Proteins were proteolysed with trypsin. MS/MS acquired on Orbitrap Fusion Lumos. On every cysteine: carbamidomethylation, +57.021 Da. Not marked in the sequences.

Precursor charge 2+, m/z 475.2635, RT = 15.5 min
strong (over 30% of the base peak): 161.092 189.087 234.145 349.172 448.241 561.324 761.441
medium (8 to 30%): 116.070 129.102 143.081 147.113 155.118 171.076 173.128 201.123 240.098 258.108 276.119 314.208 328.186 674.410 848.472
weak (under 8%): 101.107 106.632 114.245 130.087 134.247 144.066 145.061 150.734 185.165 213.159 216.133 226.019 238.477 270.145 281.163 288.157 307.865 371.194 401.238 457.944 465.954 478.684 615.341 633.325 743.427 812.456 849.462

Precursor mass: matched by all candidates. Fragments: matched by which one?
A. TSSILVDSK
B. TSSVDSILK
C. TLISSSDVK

The answer is TSSILVDSK, option A. How many b and y ions match? 11 for A, 6 for B and 3 for C.

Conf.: high, 99%
Fragment annotation:
101.107,Imm-K
129.102,y(1)-18
130.087,y(1)-17
147.113,y(1)
161.092,a(2)
171.076,b(2)-18
173.128,int(SI-28)
185.165,int(LV-28)
189.087,b(2)
201.123,int(SI)
213.159,int(LV)
216.133,y(2)-18
234.145,y(2)
258.108,b(3)-18
270.145,int(SSI-18)
276.119,b(3)
281.163,y(5)^2
288.157,int(SSI)
314.208,int(SIL)
328.186,int(LVD)
349.172,y(3)
371.194,b(4)-18
401.238,int(SSIL)
448.241,y(4)
561.324,y(5)
674.410,y(6)
743.427,y(7)-18
761.441,y(7)
848.472,y(8)